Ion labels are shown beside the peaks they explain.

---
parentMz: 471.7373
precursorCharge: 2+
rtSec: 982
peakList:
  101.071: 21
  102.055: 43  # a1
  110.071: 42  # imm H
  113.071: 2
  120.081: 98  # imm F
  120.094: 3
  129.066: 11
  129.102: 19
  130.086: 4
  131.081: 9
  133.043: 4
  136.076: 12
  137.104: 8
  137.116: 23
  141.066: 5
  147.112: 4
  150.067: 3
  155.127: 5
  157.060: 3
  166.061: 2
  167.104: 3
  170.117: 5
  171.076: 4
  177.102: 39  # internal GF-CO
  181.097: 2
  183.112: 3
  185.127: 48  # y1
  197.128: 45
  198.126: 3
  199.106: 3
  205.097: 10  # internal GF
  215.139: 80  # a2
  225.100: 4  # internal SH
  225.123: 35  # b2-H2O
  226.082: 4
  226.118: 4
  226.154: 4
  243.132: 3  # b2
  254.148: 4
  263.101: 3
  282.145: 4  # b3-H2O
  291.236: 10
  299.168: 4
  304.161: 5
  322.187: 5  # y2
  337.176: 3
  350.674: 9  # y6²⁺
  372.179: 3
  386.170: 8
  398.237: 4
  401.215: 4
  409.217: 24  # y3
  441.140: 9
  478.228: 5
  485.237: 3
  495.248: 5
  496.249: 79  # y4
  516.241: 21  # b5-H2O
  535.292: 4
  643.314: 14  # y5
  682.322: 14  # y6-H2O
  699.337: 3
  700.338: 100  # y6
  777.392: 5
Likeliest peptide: ELGFSSHR[Label:13C(6)15N(4)] - 0.99
Modified residues: a heavy SILAC label on R8
Calculated monoisotopic mass: 941.4594 Da
Precursor error: +0.6 ppm
Matched intensity: 69%
Backbone bonds with an ion: 6 of 7
Source protein: RNA cytidine acetyltransferase (NAT10, Q9H0A0)
Protein's organism: Homo sapiens
Observed mass: 941.460 Da
Order not fixed by the main ion series: E1-L2

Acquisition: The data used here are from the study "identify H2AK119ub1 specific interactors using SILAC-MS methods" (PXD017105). The sample under study is from Homo sapiens. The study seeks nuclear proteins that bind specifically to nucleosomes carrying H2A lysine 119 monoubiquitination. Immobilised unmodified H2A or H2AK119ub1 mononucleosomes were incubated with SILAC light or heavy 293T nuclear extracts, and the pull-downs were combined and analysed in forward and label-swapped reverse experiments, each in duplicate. Sample conditions: strain: HEK293T; material: nuclear extract pull-down; extract: mononucleosome pull-down, in-gel digest; bait: H2AK119ub1 mononucleosome and unmodified H2A mononucleosome mixed. The peptides result from digestion with trypsin. Spectra were acquired by HCD fragmentation; the instrument was Q Exactive.